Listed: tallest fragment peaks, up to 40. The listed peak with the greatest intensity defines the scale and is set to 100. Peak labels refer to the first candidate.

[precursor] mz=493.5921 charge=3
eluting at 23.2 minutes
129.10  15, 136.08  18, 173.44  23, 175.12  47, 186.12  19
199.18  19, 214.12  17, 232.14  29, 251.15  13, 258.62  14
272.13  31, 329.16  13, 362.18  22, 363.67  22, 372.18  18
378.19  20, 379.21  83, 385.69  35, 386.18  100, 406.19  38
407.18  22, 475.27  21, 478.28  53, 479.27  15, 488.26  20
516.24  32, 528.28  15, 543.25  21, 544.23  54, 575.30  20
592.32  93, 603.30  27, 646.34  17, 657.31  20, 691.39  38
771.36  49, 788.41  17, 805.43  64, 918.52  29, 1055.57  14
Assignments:
  175.12 y1
  186.12 int. NV-28
  214.12 int. NV
  232.14 y2
  251.15 int. HL
  272.13 b5-18^2+
  329.16 b6-17^2+
  362.18 y3-17
  379.21 y3
  385.69 b7-18^2+
  386.18 b7-17^2+
  406.19 b4-18
  478.28 y4
  528.28 y9^2+
  543.25 b5-18
  544.23 b5-17
  575.30 y5-17
  592.32 y5
  657.31 b6-17
  691.39 y6
  771.36 b7-17
  788.41 y7-17
  805.43 y7
  918.52 y8
  1055.57 y9
Rank 1: QTGHHLNVNVFGR
Certainty: very high, 99%
Formula: C64H99N23O18
Matched intensity: 76%
Bonds covered: 9 of 12

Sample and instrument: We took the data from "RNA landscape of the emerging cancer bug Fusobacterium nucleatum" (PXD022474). The analysed material came from Fusobacterium nucleatum subsp. nucleatum ATCC 23726. Recorded for this sample: strain: ATCC 23726. Protease: trypsin. Fragmentation: HCD; instrument: Orbitrap Fusion.